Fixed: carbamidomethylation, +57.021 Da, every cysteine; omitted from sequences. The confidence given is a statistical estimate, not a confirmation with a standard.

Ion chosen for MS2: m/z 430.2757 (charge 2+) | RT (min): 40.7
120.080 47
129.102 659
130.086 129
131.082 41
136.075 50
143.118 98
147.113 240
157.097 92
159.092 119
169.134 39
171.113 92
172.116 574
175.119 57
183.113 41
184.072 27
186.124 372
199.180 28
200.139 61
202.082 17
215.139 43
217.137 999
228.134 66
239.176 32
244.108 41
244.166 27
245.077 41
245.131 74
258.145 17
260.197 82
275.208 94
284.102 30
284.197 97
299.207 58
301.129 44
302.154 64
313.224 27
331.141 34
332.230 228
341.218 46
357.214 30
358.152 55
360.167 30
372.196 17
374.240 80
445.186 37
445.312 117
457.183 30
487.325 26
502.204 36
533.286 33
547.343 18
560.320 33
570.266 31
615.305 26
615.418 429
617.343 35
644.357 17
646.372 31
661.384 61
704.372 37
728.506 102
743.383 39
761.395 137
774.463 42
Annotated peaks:
129.102,y1-H2O
130.086,y1-NH3
147.113,y1
217.137,a2
245.131,b2
275.208,y2
284.197,internal IGL
299.207,internal IGK
302.154,b3
332.230,y3
341.218,internal GLIG
445.312,y4
615.418,y6
728.506,y7
Possible peptides:
  MIGLIGKK: 0.99
Mods: none | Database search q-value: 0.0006 | Protein: Large ribosomal subunit protein uL3 (rplC, Q73PN1) | Protein positions: 1-8
Probable second peptide in the scan: VGSGWNIK (2+, m/z 430.74): b2 157.097, y2 260.197, y3 374.240, y4 560.320, y5 617.343, y6 704.372, y7 761.395

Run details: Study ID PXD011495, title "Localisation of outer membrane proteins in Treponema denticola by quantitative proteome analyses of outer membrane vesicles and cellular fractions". Sampled organism(s): Treponema denticola ATCC 35405. Sample details: strain: ATCC 35405. Proteins were cut into peptides with trypsin. MS2 spectra: HCD, acquired on Q Exactive.